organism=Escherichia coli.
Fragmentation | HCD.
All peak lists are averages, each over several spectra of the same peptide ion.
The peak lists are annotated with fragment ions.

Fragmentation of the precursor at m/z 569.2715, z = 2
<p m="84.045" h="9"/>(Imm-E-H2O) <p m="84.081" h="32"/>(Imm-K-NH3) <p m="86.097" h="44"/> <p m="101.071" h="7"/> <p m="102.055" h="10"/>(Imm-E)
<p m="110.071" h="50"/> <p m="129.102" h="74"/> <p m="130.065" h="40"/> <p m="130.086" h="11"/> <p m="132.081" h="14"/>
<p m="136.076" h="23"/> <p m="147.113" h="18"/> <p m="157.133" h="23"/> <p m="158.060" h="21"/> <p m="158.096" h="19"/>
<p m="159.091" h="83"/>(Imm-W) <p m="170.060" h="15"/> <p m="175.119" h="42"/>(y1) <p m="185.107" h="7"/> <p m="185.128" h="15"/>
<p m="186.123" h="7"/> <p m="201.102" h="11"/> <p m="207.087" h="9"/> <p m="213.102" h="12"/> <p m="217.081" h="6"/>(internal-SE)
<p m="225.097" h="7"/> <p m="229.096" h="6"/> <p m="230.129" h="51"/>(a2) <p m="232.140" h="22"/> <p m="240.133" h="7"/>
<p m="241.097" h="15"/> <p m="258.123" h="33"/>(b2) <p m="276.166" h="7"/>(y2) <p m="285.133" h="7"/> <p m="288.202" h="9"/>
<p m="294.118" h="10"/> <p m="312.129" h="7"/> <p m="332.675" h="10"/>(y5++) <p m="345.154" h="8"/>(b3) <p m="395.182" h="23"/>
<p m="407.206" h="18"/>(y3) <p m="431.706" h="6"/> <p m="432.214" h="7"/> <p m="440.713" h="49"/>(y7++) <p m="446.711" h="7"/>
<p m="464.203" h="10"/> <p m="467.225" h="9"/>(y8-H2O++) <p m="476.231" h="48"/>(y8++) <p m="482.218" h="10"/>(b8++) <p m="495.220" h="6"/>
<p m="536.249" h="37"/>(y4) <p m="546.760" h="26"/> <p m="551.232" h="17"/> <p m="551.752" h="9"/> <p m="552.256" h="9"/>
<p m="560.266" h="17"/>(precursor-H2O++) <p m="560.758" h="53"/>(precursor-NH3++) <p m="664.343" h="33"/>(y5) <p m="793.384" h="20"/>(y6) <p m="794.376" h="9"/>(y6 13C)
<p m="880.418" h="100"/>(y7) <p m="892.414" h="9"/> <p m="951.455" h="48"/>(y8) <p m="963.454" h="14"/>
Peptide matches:
* WASEKEMTR (99%)
PTMs: none; Chemical formula: C48H76N14O16S; Calculated monoisotopic mass: 1136.5284 Da; Backbone bonds with an ion: 8 of 8; Protein match: Uncharacterized protein YecA (yecA, P0AD05); Location: 66-74; Order not fixed by the main ion series: none